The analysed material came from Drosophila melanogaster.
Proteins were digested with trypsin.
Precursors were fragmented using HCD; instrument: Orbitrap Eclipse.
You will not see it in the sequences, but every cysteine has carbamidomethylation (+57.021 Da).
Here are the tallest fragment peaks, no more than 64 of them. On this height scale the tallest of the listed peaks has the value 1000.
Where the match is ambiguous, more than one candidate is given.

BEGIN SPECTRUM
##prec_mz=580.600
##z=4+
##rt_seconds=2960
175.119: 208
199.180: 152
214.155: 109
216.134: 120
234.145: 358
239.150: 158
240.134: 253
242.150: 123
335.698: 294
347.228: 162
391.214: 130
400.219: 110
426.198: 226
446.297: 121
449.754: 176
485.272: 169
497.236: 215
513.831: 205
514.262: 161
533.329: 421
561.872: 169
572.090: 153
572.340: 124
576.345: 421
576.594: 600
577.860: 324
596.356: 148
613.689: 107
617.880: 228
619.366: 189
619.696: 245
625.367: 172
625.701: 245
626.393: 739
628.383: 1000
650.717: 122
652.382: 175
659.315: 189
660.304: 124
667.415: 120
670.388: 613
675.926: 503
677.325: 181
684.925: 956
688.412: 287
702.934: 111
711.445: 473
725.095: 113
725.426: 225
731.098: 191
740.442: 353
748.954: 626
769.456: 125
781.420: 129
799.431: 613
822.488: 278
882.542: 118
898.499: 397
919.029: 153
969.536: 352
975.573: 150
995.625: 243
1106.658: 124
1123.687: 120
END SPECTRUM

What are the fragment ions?
214.155 = QL-CO internal; 216.134 = y2-H2O+; 234.145 = y2+; 239.150 = b2-H2O+; 240.134 = b2-NH3+; 242.150 = QL internal; 335.698 = y6++; 347.228 = y3+; 391.214 = y7-H2O++; 400.219 = y7++; 446.297 = y4+; 449.754 = y8++; 485.272 = y9++; 533.329 = y5+; 561.872 = b10++; 576.345 = precursor-NH3++++; 576.594 = precursor-NH3++++ isotope; 596.356 = b16+++; 617.880 = b11-NH3++; 625.367 = b17+++; 625.701 = b17+++ isotope; 626.393 = b11++; 650.717 = y18+++; 652.382 = y6-H2O+; 667.415 = b12-NH3++; 670.388 = y6+; 675.926 = b12++; 688.412 = y19+++; 702.934 = b13-NH3++; 711.445 = b13++; 725.095 = b20+++; 725.426 = b20+++ isotope; 731.098 = y20+++; 781.420 = y7-H2O+; 799.431 = y7+; 898.499 = y8+; 919.029 = y17++; 969.536 = y9+; 975.573 = y18++

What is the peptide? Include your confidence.
KQLILARSVLEVAVEHSVLSK
How sure: 99%

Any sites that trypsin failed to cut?
2 found, after K1 and R7.

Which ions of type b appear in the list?
b10, b11, b12, b13, b16, b17 and b20.